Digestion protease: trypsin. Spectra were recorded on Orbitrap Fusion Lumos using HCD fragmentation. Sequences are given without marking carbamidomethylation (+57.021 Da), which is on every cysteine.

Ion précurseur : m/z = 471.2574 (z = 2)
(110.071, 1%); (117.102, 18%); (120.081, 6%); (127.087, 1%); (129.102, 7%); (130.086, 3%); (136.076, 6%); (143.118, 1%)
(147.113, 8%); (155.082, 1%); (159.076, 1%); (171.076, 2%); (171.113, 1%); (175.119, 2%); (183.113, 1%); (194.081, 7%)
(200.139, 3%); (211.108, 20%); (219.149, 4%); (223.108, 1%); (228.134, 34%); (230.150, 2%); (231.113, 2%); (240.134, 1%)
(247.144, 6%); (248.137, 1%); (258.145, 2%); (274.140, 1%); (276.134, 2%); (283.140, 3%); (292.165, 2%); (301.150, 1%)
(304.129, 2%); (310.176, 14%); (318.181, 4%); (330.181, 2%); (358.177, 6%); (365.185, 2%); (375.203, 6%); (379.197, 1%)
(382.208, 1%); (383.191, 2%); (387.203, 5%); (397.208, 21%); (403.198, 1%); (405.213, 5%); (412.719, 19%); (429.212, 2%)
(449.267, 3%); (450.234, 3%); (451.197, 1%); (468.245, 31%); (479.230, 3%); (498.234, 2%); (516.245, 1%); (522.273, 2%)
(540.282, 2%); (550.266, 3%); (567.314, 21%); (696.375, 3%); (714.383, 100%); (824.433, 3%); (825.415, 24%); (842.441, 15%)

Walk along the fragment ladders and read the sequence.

The precursor has m/z 471.2574 and charge 2+, which gives a neutral mass of 940.500 Da.

Take water plus a proton (19.018) as the start and read the y series from the C-terminus:
y1 147.113: +128.095 = K
y2 310.176: +163.063 = Y
y3 397.208: +87.032 = S
y4 468.245: +71.037 = A
y5 567.314: +99.069 = V
y6 714.383: +147.069 = F
y7 842.441: +128.058 = Q
MH+ - last y ion: 99.07 = V

Reading from the N-terminal end, the b series starts at a proton (1.007):
b2 228.134: +227.127 = possibly A + R, or L/I + N, or Q + V (order not shown)
b3 375.203: +147.069 = F

The peptide VQFVASYK is the match, with a theoretical mass of 940.502 Da.

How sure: secure, 99%
Peak assignments: 714.38 (y6), 228.13 (b2), 468.25 (y4), 825.42 (y7-NH3), 567.31 (y5), 397.21 (y3), 211.11 (b2-NH3), 412.72 (y7-H2O++), 842.44 (y7), 310.18 (y2), 147.11 (y1), 129.10 (y1-H2O), 247.14 (internal FV), 136.08 (imm. Y), 375.20 (b3), 120.08 (imm. F), 358.18 (b3-NH3), 405.21 (internal FVAS), 219.15 (internal FV-CO), 318.18 (internal FVA), 450.23 (y4-H2O), 696.38 (y6-H2O), 200.14 (a2), 130.09 (y1-NH3), 824.43 (y7-H2O), 292.17 (y2-H2O), 258.15 (internal VAS), 276.13 (internal QF), 159.08 (internal AS), 240.13 (internal VAS-H2O), 143.12 (internal VA-CO), 379.20 (y3-H2O), 248.14 (internal QF-CO), 171.11 (internal VA)